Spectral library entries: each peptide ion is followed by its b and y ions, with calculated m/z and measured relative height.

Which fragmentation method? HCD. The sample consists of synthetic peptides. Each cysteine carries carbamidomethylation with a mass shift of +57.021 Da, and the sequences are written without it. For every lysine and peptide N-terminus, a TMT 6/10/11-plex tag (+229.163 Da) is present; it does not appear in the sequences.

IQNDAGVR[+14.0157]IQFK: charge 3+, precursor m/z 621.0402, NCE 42
1) 343.25 = 65 (b1)
2) 376.28 = 80 (y1)
3) 471.31 = 34 (b2)
4) 523.34 = 54 (y2)
5) 545.85 = 10 (y7 2+)
6) 549.32 = 6 (b8 2+)
7) 581.37 = 100 (y8 2+)
8) 585.36 = 13 (b3)
9) 638.88 = 6 (y9 2+)
10) 651.40 = 54 (y3)
11) 695.90 = 9 (y10 2+)
12) 700.38 = 87 (b4)
13) 743.42 = 7 (b11 2+)
14) 759.93 = 26 (y11 2+)
15) 764.49 = 36 (y4)
16) 771.42 = 15 (b5)
17) 828.44 = 55 (b6)
18) 927.51 = 17 (b7)

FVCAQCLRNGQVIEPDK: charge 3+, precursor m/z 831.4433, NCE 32
1) 294.68 = 4 (y3 2+)
2) 359.20 = 3 (y4 2+)
3) 376.28 = 100 (y1)
4) 377.24 = 39 (b1)
5) 476.31 = 23 (b2)
6) 491.30 = 6 (y2)
7) 588.36 = 74 (y3)
8) 632.83 = 6 (b8 2+)
9) 636.34 = 23 (b3)
10) 689.85 = 4 (b9 2+)
11) 707.37 = 15 (b4)
12) 717.40 = 18 (y4)
13) 782.39 = 22 (b11 2+)
14) 829.45 = 3 (y12 2+)
15) 830.48 = 16 (y5)
16) 835.43 = 26 (b5)
17) 888.47 = 9 (b13 2+)
18) 893.48 = 2 (y13 2+)
19) 929.00 = 3 (y14 2+)
20) 929.55 = 8 (y6)
21) 952.99 = 17 (b14 2+)
22) 995.46 = 13 (b6)
23) 1009.01 = 8 (y15 2+)
24) 1058.55 = 13 (y16 2+)
25) 1059.03 = 17 (b16 2+)
26) 1108.55 = 8 (b7)
27) 1114.63 = 4 (y8)
28) 1228.67 = 5 (y9)
29) 1264.65 = 6 (b8)
30) 1904.97 = 3 (b14)

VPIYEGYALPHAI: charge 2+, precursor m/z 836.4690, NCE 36
1) 203.14 = 1 (y2)
2) 329.24 = 100 (b1)
3) 340.20 = 41 (y3)
4) 426.29 = 4 (b2)
5) 437.25 = 77 (y4)
6) 539.38 = 20 (b3)
7) 550.33 = 5 (y5)
8) 621.37 = 2 (y6)
9) 702.44 = 13 (b4)
10) 735.40 = 9 (b11 2+)
11) 770.92 = 3 (b12 2+)
12) 831.48 = 15 (b5)
13) 841.46 = 2 (y8)
14) 888.50 = 41 (b6)
15) 1051.57 = 24 (b7)
16) 1122.60 = 53 (b8)
17) 1235.69 = 32 (b9)
18) 1343.70 = 3 (y12)

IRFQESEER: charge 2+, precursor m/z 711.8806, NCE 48
1) 175.12 = 100 (y1)
2) 304.16 = 57 (y2)
3) 343.25 = 24 (b1)
4) 387.74 = 3 (b4 2+)
5) 433.20 = 3 (y3)
6) 452.27 = 4 (b5 2+)
7) 495.78 = 3 (b6 2+)
8) 499.36 = 6 (b2)
9) 520.24 = 13 (y4)
10) 560.30 = 2 (b7 2+)
11) 646.42 = 11 (b3)
12) 649.28 = 3 (y5)
13) 774.48 = 2 (b4)
14) 777.34 = 3 (y6)
15) 903.52 = 3 (b5)
16) 924.41 = 4 (y7)
17) 990.56 = 1 (b6)
18) 1119.60 = 2 (b7)

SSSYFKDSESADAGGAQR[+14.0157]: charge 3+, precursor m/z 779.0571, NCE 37
1) 189.13 = 50 (y1)
2) 317.20 = 24 (b1)
3) 388.23 = 3 (y3)
4) 404.23 = 10 (b2)
5) 445.25 = 4 (y4)
6) 491.27 = 14 (b3)
7) 502.27 = 6 (y5)
8) 573.31 = 100 (y6)
9) 579.83 = 15 (b6 2+)
10) 637.35 = 85 (b7 2+)
11) 654.33 = 17 (b4)
12) 680.86 = 9 (b8 2+)
13) 688.34 = 12 (y7)
14) 745.38 = 24 (b9 2+)
15) 759.37 = 10 (y8)
16) 767.89 = 6 (y13 2+)
17) 788.90 = 16 (b10 2+)
18) 801.40 = 12 (b5)
19) 824.42 = 6 (b11 2+)
20) 841.42 = 10 (y14 2+)
21) 846.41 = 26 (y9)
22) 881.93 = 70 (b12 2+)
23) 917.45 = 5 (b13 2+)
24) 922.95 = 6 (y15 2+)
25) 945.96 = 9 (b14 2+)
26) 966.47 = 6 (y16 2+)
27) 974.47 = 26 (b15 2+)
28) 975.45 = 20 (y10)
29) 1009.99 = 23 (b16 2+)
30) 1062.48 = 42 (y11)
31) 1074.02 = 9 (b17 2+)
32) 1177.51 = 11 (y12)

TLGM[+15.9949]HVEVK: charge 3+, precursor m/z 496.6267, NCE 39
1) 331.22 = 8 (b1)
2) 376.28 = 63 (y1)
3) 393.21 = 25 (b5 2+)
4) 420.76 = 7 (y5 2+)
5) 442.75 = 4 (b6 2+)
6) 444.30 = 8 (b2)
7) 475.34 = 48 (y2)
8) 501.32 = 61 (b3)
9) 507.27 = 4 (b7 2+)
10) 604.39 = 100 (y3)
11) 648.36 = 46 (b4)
12) 703.46 = 34 (y4)
13) 785.42 = 6 (b5)
14) 840.51 = 2 (y5)

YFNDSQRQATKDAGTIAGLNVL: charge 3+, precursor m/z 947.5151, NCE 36
1) 132.10 = 6 (y1)
2) 231.17 = 24 (y2)
3) 345.21 = 6 (y3)
4) 393.23 = 35 (b1)
5) 540.30 = 15 (b2)
6) 570.79 = 24 (b7 2+)
7) 634.81 = 6 (b8 2+)
8) 654.34 = 12 (b3)
9) 720.86 = 3 (b10 2+)
10) 769.37 = 100 (b4)
11) 899.49 = 9 (b11 2+)
12) 957.00 = 88 (b12 2+)
13) 984.46 = 15 (b6)
14) 992.52 = 12 (b13 2+)
15) 1021.03 = 15 (b14 2+)
16) 1036.59 = 15 (y18 2+)
17) 1071.55 = 41 (b15 2+)
18) 1128.09 = 21 (b16 2+)
19) 1163.61 = 21 (b17 2+)
20) 1192.12 = 47 (b18 2+)
21) 1248.67 = 9 (b19 2+)
22) 1305.69 = 24 (b20 2+)

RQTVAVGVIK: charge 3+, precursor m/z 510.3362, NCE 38
1) 193.64 = 3 (b1 2+)
2) 245.18 = 5 (y2 2+)
3) 257.67 = 2 (b2 2+)
4) 308.19 = 16 (b3 2+)
5) 357.73 = 22 (b4 2+)
6) 376.28 = 90 (y1)
7) 386.27 = 3 (b1)
8) 393.25 = 77 (b5 2+)
9) 442.78 = 31 (b6 2+)
10) 471.29 = 62 (b7 2+)
11) 489.36 = 100 (y2)
12) 520.82 = 33 (b8 2+)
13) 577.37 = 5 (b9 2+)
14) 588.43 = 21 (y3)
15) 645.45 = 92 (y4)
16) 714.45 = 7 (b4)
17) 744.52 = 19 (y5)
18) 785.48 = 33 (b5)
19) 815.56 = 12 (y6)
20) 884.55 = 6 (b6)
21) 941.57 = 21 (b7)
22) 1040.64 = 9 (b8)

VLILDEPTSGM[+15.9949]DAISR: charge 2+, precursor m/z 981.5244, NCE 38
1) 175.12 = 20 (y1)
2) 262.15 = 6 (y2)
3) 329.24 = 95 (b1)
4) 375.24 = 4 (y3)
5) 442.32 = 100 (b2)
6) 446.27 = 71 (y4)
7) 555.41 = 51 (b3)
8) 561.30 = 7 (y5)
9) 668.49 = 15 (b4)
10) 783.52 = 37 (b5)
11) 912.56 = 19 (b6)
12) 1050.49 = 3 (y10)
13) 1110.66 = 2 (b8)

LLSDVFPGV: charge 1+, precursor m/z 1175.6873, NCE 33
1) 272.16 = 9 (y3)
2) 343.25 = 21 (b1)
3) 419.23 = 4 (y4)
4) 456.34 = 17 (b2)
5) 543.37 = 8 (b3)
6) 658.40 = 100 (b4)
7) 757.47 = 56 (b5)
8) 904.53 = 38 (b6)
9) 1058.61 = 1 (b8)

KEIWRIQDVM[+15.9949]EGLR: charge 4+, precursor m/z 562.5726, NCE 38
1) 175.12 = 60 (y1)
2) 288.20 = 5 (y2)
3) 294.22 = 13 (b1 2+)
4) 345.22 = 35 (y3)
5) 358.74 = 29 (b2 2+)
6) 391.25 = 11 (b5 3+)
7) 415.28 = 29 (b3 2+)
8) 428.94 = 2 (b6 3+)
9) 471.63 = 6 (b7 3+)
10) 474.27 = 15 (y4)
11) 508.32 = 13 (b4 2+)
12) 509.97 = 100 (b8 3+)
13) 543.00 = 23 (b9 3+)
14) 586.37 = 3 (b5 2+)
15) 587.43 = 2 (b1)
16) 592.01 = 10 (b10 3+)
17) 621.30 = 3 (y5)
18) 635.02 = 6 (b11 3+)
19) 642.91 = 3 (b6 2+)
20) 654.03 = 6 (b12 3+)
21) 691.72 = 6 (b13 3+)
22) 720.37 = 5 (y6)
23) 764.46 = 16 (b8 2+)
24) 813.99 = 5 (b9 2+)
25) 835.40 = 2 (y7)

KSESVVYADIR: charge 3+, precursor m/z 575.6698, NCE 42
1) 175.12 = 32 (y1)
2) 288.20 = 100 (y2)
3) 294.22 = 1 (b1 2+)
4) 337.73 = 2 (b2 2+)
5) 402.26 = 15 (b3 2+)
6) 445.77 = 30 (b4 2+)
7) 474.27 = 1 (y4)
8) 495.31 = 23 (b5 2+)
9) 544.84 = 13 (b6 2+)
10) 587.43 = 2 (b1)
11) 626.37 = 3 (b7 2+)
12) 637.33 = 2 (y5)
13) 719.40 = 3 (b9 2+)
14) 736.40 = 2 (y6)
15) 803.50 = 2 (b3)
16) 835.47 = 1 (y7)
17) 890.53 = 3 (b4)
18) 922.50 = 1 (y8)
19) 989.60 = 2 (b5)
20) 1138.57 = 1 (y10)

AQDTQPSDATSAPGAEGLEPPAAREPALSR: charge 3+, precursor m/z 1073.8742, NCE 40
1) 175.12 = 33 (y1)
2) 262.15 = 6 (y2)
3) 301.21 = 31 (b1)
4) 375.24 = 4 (y3)
5) 429.27 = 21 (b2)
6) 450.26 = 1 (y8 2+)
7) 534.30 = 7 (y10 2+)
8) 543.32 = 59 (y5)
9) 544.29 = 83 (b3)
10) 582.83 = 89 (y11 2+)
11) 645.34 = 33 (b4)
12) 647.35 = 2 (y12 2+)
13) 672.37 = 13 (y6)
14) 732.40 = 14 (y14 2+)
15) 773.40 = 100 (b5)
16) 832.44 = 1 (y16 2+)
17) 870.45 = 2 (b6)
18) 909.48 = 15 (y18 2+)
19) 945.00 = 4 (y19 2+)
20) 957.48 = 6 (b7)
21) 988.51 = 4 (y20 2+)
22) 1067.60 = 2 (y10)
23) 1072.51 = 24 (b8)
24) 1074.56 = 45 (y22 2+)
25) 1132.07 = 2 (y23 2+)
26) 1143.55 = 8 (b9)
27) 1164.65 = 24 (y11)
28) 1175.59 = 3 (y24 2+)
29) 1224.11 = 10 (y25 2+)
30) 1244.60 = 6 (b10)
31) 1331.63 = 7 (b11)
32) 1338.66 = 8 (y27 2+)
33) 1339.15 = 8 (b25 2+)
34) 1402.66 = 7 (b12)
35) 1523.25 = 2 (b29 2+)

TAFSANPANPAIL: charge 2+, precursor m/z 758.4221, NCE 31
1) 245.19 = 14 (y2)
2) 316.22 = 2 (y3)
3) 331.22 = 2 (b1)
4) 402.26 = 4 (b2)
5) 413.28 = 33 (y4)
6) 527.32 = 2 (y5)
7) 549.32 = 7 (b3)
8) 636.36 = 9 (b4)
9) 695.41 = 2 (y7)
10) 707.39 = 19 (b5)
11) 821.44 = 100 (b6)
12) 918.49 = 2 (b7)
13) 989.53 = 30 (b8)
14) 1103.57 = 51 (b9)
15) 1271.66 = 3 (b11)